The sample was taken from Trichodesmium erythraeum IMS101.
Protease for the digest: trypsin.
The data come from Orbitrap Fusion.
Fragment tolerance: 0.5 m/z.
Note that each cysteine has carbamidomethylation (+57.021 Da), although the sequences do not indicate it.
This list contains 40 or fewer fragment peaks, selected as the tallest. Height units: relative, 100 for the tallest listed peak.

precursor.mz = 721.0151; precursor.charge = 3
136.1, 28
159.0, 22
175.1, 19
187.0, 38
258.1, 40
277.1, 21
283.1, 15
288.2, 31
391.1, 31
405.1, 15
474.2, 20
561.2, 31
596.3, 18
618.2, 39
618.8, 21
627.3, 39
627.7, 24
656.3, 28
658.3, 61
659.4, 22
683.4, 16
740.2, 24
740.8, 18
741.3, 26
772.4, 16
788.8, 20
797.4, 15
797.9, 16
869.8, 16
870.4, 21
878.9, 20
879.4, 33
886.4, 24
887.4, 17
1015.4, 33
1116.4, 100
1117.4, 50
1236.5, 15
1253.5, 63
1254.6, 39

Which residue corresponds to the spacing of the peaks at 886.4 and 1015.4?
They sit 129.0 apart, and that matches glutamate (E) (residue mass 129.0).

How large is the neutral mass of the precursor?
The expression (m/z − 1.00728) × 3 evaluates to 2160.023 Da.

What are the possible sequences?
ADAFYINLHTENNPSGELR, firm

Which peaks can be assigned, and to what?
1116.4 (y10) | 1253.5 (y11) | 658.3 (y6) | 1117.4 (y10 M+1) | 258.1 (b3) | 627.3 (y11 2+) | 618.2 (y11-H2O 2+) | 1254.6 (y11 M+1) | 187.0 (b2) | 1015.4 (y9) | 879.4 (y15 2+) | 561.2 (y5) | 288.2 (y2) | 136.1 (imm. Y) | 741.3 (y13 2+) | 886.4 (y8) | 159.0 (a2) | 659.4 (y6 M+1) | 870.4 (y15-NH3 2+ or y15-H2O 2+) | 788.8 (y14-NH3 2+ or y14-H2O 2+) | 474.2 (y4) | 175.1 (y1) | 887.4 (y8 M+1) | 772.4 (y7) | 797.9 (y14 2+) | 405.1 (b4)

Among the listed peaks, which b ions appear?
b2, b3 and b4.